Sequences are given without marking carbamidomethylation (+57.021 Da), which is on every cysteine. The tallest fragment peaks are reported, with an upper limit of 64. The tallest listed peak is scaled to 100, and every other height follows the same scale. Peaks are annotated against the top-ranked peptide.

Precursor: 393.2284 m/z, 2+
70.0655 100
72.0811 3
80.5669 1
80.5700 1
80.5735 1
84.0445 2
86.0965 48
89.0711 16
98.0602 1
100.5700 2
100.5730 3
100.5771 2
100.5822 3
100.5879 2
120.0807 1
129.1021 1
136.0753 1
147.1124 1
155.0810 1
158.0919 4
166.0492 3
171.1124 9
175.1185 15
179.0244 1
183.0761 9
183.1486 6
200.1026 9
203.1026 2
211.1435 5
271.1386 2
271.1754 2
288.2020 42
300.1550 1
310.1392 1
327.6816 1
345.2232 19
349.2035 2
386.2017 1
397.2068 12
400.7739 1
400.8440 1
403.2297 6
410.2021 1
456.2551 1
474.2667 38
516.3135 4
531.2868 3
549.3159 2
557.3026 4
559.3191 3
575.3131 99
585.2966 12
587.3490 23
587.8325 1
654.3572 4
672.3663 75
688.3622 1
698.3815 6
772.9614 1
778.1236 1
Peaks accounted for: y1 = 175.12 | y2 = 288.20 | y3 = 345.22 | y4 = 474.27 | y5 = 575.31 | y6 = 672.37 | b2 = 211.14 | y1-17 = 158.09 | y2-17 = 271.18 | y4-18 = 456.26 | y5-18 = 557.30 | y6-18 = 654.36 | y6-18^2 = 327.68 | a2 = 183.15 | int GL = 171.11 | int EGL = 300.16 | immonium P = 70.07 | immonium E-18 = 84.04 | immonium L/I = 86.10
Call: LPTEGLR
Estimated confidence: secure
Mods: none | Theoretical neutral mass: 784.4443 Da | Matched intensity: 76% | Neutral mass: 784.442 Da | Residues whose order the peaks leave open: none

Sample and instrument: The specimen is from Schistosoma mansoni. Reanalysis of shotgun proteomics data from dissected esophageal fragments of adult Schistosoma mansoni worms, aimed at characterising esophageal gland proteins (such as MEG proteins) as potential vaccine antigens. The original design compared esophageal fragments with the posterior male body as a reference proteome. Sample conditions: material: esophageal fragment of adult worm; time: adult, 45 days after mouse infection. Enzymatic digestion was performed using trypsin. Measured on Q Exactive HF.